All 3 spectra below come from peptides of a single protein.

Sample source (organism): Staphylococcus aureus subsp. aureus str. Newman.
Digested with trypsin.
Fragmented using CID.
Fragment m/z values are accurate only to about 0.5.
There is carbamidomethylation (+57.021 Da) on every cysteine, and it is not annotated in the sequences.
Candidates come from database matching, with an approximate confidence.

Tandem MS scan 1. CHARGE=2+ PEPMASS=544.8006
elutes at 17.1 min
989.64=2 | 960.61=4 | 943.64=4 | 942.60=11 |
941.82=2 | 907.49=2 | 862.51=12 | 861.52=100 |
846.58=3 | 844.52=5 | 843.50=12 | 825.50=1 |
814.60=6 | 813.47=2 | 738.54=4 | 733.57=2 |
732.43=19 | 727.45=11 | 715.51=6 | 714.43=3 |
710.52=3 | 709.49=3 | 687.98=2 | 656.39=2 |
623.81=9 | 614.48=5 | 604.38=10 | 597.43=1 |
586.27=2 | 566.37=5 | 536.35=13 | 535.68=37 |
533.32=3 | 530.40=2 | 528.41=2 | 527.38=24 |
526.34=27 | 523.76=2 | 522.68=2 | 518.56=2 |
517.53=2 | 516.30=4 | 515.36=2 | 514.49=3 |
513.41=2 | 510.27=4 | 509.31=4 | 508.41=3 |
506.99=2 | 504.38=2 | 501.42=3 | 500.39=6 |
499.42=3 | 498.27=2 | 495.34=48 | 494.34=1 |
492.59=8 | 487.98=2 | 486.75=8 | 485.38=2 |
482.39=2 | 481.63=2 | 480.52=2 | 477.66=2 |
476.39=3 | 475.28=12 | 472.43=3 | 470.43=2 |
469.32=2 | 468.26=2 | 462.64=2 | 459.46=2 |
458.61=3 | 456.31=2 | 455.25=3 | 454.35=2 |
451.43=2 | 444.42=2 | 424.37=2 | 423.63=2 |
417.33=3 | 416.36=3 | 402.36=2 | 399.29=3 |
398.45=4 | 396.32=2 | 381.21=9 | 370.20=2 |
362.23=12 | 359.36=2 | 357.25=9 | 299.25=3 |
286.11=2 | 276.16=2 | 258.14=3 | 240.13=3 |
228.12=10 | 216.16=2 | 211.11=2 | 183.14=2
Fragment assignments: 228.12 -> b2, 258.14 -> y2-NH3, 357.25 -> b3, 362.23 -> y3, 468.26 -> b4-NH3, 475.28 -> y4, 476.39 -> y4 M+1, 485.38 -> b4, 495.34 -> y8^2+, 535.68 -> precursor-H2O^2+, 604.38 -> y5, 614.48 -> b5, 709.49 -> b6-H2O, 714.43 -> y6-H2O, 727.45 -> b6, 732.43 -> y6, 733.57 -> y6 M+1, 814.60 -> b7, 843.50 -> y7-H2O, 861.52 -> y7, 862.51 -> y7 M+1, 942.60 -> b8, 943.64 -> b8 M+1
Putative peptide: VKEQELSQK (confidence 99%)

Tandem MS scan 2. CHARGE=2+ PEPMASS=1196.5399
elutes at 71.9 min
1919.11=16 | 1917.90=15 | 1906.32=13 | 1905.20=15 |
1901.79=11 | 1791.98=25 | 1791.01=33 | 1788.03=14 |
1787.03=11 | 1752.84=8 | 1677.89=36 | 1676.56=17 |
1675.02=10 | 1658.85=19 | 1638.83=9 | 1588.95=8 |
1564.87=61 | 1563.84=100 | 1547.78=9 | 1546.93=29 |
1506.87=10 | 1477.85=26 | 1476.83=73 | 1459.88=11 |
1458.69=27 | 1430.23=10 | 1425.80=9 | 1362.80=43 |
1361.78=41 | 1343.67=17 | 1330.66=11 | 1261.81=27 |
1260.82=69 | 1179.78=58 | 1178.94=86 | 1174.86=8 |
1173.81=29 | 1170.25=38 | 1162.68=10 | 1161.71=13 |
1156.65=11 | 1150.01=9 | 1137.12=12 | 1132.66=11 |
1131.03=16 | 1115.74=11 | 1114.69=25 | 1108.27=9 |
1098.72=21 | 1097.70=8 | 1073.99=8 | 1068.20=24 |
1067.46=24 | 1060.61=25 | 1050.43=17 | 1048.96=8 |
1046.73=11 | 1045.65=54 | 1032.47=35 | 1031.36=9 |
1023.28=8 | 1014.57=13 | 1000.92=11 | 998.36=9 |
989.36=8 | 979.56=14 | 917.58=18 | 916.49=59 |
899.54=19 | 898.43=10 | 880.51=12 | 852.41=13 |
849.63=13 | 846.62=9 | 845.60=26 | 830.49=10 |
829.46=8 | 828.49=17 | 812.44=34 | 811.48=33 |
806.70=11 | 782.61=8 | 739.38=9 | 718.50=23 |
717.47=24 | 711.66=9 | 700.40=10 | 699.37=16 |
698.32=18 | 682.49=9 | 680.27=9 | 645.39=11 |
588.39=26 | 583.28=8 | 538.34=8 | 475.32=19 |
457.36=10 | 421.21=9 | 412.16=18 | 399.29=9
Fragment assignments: 399.29 -> b4-H2O, 457.36 -> y4-H2O, 475.32 -> y4, 588.39 -> y5, 698.32 -> b7-H2O, 717.47 -> y6, 782.61 -> y14^2+, 811.48 -> b8-H2O, 812.44 -> b8-NH3, 828.49 -> y7-NH3, 829.46 -> b8, 845.60 -> y7, 846.62 -> y7 M+1, 898.43 -> b9-H2O, 899.54 -> b9-NH3 or y8-NH3, 916.49 -> b9, 917.58 -> b9 M+1, 1014.57 -> b10-NH3, 1023.28 -> y19-H2O^2+, 1032.47 -> y19^2+, 1045.65 -> y9, 1046.73 -> y9 M+1, 1114.69 -> b11-H2O, 1115.74 -> b11-H2O M+1, 1132.66 -> b11, 1156.65 -> y10-NH3, 1173.81 -> y10, 1174.86 -> y10 M+1, 1260.82 -> y11, 1261.81 -> y11 M+1, 1330.66 -> b13-NH3, 1361.78 -> y12, 1362.80 -> y12 M+1, 1458.69 -> b14-H2O, 1459.88 -> b14-H2O M+1, 1476.83 -> y13, 1477.85 -> y13 M+1, 1563.84 -> y14, 1564.87 -> y14 M+1, 1658.85 -> b16-NH3, 1791.01 -> y16, 1791.98 -> y16 M+1, 1917.90 -> b18
Putative peptide: EEASANNLSDTSQEAQEIQEAK (confidence 99%)

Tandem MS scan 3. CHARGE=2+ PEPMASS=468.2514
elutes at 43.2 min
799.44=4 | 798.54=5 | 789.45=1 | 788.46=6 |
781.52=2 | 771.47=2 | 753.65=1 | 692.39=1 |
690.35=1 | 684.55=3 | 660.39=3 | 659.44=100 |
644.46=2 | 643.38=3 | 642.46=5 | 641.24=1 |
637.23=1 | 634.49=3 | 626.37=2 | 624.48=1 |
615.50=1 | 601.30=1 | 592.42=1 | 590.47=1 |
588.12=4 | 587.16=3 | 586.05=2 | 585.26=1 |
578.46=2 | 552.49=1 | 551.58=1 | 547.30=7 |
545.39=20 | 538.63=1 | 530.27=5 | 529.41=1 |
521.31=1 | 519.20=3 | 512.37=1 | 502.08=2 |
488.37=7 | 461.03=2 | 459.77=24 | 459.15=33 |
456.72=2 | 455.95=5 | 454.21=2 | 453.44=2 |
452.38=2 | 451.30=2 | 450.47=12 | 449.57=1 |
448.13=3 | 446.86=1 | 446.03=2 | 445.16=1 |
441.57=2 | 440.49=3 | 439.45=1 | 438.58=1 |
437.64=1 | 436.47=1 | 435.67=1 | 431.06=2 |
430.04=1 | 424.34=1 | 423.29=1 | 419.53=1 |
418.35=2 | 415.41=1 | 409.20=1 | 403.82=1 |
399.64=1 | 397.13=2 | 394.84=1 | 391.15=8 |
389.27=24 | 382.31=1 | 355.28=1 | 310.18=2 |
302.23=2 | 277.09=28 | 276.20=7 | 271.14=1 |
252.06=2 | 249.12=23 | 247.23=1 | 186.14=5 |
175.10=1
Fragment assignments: 249.12 -> a2, 276.20 -> y2, 277.09 -> b2, 389.27 -> y3, 391.15 -> b3, 448.13 -> b4, 459.15 -> precursor-H2O^2+, 488.37 -> y4, 530.27 -> b5-NH3, 545.39 -> y5, 547.30 -> b5, 659.44 -> y6, 660.39 -> b6, 771.47 -> y7-NH3, 788.46 -> y7, 789.45 -> y7 M+1
Putative peptide: FENGVITR (confidence 99%)

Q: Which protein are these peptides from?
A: Uncharacterized protein (NWMN_1631, A0A0H3KH29).

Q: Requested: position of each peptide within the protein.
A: VKEQELSQK (59-67), EEASANNLSDTSQEAQEIQEAK (109-130), FENGVITR (391-398).

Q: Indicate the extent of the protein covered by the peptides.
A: Coverage: 39 of 505 residues, 8%.